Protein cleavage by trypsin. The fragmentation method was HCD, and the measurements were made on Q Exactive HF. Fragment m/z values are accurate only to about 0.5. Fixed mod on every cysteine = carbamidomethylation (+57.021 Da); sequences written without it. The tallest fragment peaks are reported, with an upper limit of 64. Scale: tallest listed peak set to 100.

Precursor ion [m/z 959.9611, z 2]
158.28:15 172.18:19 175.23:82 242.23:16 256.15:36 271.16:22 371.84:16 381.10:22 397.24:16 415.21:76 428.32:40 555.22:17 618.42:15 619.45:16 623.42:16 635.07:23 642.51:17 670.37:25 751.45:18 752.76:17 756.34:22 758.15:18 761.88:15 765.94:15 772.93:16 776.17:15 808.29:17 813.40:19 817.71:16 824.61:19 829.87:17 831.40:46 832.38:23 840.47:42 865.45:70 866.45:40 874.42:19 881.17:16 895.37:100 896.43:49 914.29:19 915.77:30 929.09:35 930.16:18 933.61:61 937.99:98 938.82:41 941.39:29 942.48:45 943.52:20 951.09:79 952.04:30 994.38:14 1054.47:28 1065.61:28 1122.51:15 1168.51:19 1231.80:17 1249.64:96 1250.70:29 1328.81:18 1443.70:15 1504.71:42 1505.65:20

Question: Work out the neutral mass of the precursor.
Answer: By the relation M = (m/z − 1.00728) × 2, M is 1917.908 Da.

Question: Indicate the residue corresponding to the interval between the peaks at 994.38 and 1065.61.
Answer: The spacing comes out at 71.23. That corresponds to alanine (A), residue mass 71.04.

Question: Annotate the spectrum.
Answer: 1249.64 (y13), 175.23 (y1), 951.09 (parent-H2O^2), 415.21 (b4), 865.45 (y9), 831.40 (y17^2), 1504.71 (y16), 866.45 (y9 isotope), 1250.70 (y13 isotope), 1054.47 (b11), 1065.61 (y11), 670.37 (b7), 271.16 (y2-NH3), 1505.65 (y16 isotope), 172.18 (b2), 1168.51 (b13), 874.42 (y18^2), 751.45 (y7), 397.24 (b4-H2O), 242.23 (b3-NH3), 1443.70 (b16), 765.94 (b17^2), 994.38 (y10)

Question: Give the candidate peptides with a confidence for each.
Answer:
* GNSRPGTPSAEGGSTSSTLR (very strong, 99%)

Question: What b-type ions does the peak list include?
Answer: b2, b4, b7, b11, b13, b16 and b17.

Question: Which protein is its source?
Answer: General transcription factor IIF subunit 1 (GTF2F1, P35269), residues 383 to 402.

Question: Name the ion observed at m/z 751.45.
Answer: It is y7 at m/z 751.45: the last 7 residues (STSSTLR), charge 1+.

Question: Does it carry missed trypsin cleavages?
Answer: There are none.